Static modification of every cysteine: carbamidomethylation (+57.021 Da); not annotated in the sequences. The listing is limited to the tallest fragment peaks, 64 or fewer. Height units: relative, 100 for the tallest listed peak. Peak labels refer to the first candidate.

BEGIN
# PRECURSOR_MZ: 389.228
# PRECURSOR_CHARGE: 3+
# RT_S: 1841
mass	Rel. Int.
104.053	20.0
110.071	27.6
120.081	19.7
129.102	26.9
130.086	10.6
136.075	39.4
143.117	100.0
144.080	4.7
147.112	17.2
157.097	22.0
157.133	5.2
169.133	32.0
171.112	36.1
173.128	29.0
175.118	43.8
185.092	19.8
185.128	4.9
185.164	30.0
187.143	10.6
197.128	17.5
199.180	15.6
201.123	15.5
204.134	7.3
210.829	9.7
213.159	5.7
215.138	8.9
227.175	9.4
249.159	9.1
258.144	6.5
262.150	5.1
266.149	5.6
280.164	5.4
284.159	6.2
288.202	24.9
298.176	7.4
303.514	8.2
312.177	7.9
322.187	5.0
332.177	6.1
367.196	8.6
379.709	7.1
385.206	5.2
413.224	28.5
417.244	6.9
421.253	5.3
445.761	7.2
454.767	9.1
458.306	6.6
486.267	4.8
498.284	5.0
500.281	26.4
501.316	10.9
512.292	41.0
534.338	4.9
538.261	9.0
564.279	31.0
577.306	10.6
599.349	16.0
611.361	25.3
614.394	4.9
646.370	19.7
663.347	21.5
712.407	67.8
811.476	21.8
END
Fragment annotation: 175.12 is y1 | 312.18 is y2 | 413.22 is y3 | 512.29 is y4 | 611.36 is y5 | 712.41 is y6 | 811.48 is y7 | 454.77 is y8²⁺ | 303.51 is y8³⁺ | 498.28 is y9²⁺ | 171.11 is b2 | 258.14 is b3 | 445.76 is y8-H2O²⁺ | 143.12 is a2 | 266.15 is int SPV-H2O | 280.16 is int LSP-H2O | 284.16 is int SPV | 298.18 is int LSP | 385.21 is int SPVT | 110.07 is Imm-H
Rank 1: GLSPVTVVTHR - 99%
Chemical formula: C51H88N16O15
Backbone bonds with an ion: 9 of 10
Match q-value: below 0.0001
Precursor neutral mass: 1164.662 Da
Stretches of unproven order: G1-L2

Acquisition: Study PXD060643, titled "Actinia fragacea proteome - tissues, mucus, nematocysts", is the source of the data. The analysed material came from Actinia fragacea. The sample: material: nematocysts; extract: SDT buffer protein extract, trypsin digest. Proteins were cut into peptides with trypsin. Acquired on Q Exactive HF.